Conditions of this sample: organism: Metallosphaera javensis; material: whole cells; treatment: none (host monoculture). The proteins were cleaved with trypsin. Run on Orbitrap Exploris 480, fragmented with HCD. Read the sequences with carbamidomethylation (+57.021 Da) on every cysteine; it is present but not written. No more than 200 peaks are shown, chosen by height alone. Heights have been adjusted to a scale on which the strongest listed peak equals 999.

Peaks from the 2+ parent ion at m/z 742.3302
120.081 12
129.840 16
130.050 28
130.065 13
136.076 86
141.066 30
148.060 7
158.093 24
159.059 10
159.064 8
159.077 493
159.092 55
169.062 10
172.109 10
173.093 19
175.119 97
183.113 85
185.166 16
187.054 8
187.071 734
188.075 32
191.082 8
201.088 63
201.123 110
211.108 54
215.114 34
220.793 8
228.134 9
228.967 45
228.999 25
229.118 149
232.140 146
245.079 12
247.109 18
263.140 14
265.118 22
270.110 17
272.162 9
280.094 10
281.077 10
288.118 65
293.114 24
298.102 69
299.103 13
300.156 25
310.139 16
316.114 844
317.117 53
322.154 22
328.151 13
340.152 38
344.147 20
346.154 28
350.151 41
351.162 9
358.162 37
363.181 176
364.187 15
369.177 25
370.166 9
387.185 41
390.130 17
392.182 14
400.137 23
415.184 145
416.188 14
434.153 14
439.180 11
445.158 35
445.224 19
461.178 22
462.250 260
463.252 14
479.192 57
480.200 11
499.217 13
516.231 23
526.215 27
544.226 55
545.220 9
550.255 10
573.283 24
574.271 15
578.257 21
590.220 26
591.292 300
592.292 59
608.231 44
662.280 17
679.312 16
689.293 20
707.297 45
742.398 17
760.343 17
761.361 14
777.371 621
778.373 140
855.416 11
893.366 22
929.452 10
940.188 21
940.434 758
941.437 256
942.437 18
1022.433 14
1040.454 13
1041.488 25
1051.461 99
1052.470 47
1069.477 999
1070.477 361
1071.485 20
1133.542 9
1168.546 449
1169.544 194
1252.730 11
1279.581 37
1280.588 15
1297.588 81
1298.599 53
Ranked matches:
1) DAEVEYWEVMGR	99%
Mods: none
Formula: C65H94N16O22S
Error: +0.6 ppm
Measured neutral mass: 1482.646 Da
Residues whose order the peaks leave open: D1-A2
What each peak is:
mz,ion
136.076,Imm-Y
158.093,y1-NH3
159.077,a2
159.092,Imm-W
169.062,b2-H2O
173.093,int. AE-CO
175.119,y1
187.071,b2
188.075,b2 13C
201.088,int. AE
201.123,int. EV-CO
211.108,int. EV-H2O
215.114,y2-NH3
229.118,int. EV
232.140,y2
265.118,int. EY-CO
288.118,a3
293.114,int. EY
298.102,b3-H2O
299.103,b3-H2O 13C
300.156,int. AEV
316.114,b3
317.117,b3 13C
322.154,int. YW-CO
340.152,int. EVE-H2O
346.154,y3-NH3
350.151,int. YW
358.162,int. EVE
363.181,y3
364.187,y3 13C
387.185,a4
392.182,int. VEY
415.184,b4
416.188,b4 13C
445.224,y4-NH3
462.250,y4
463.252,y4 13C
479.192,int. EYW
516.231,a5
526.215,b5-H2O
544.226,b5
573.283,y5-H2O
574.271,y5-NH3
578.257,int. VEYW
591.292,y5
592.292,y5 13C
608.231,int. EYWE
760.343,y6-NH3
777.371,y6
778.373,y6 13C
893.366,b7
940.434,y7
941.437,y7 13C
942.437,y7 13C2
1051.461,y8-H2O
1052.470,y8-H2O 13C
1069.477,y8
1070.477,y8 13C
1071.485,y8 13C2
1168.546,y9
1169.544,y9 13C
1279.581,y10-H2O
1280.588,y10-H2O 13C
1297.588,y10
1298.599,y10 13C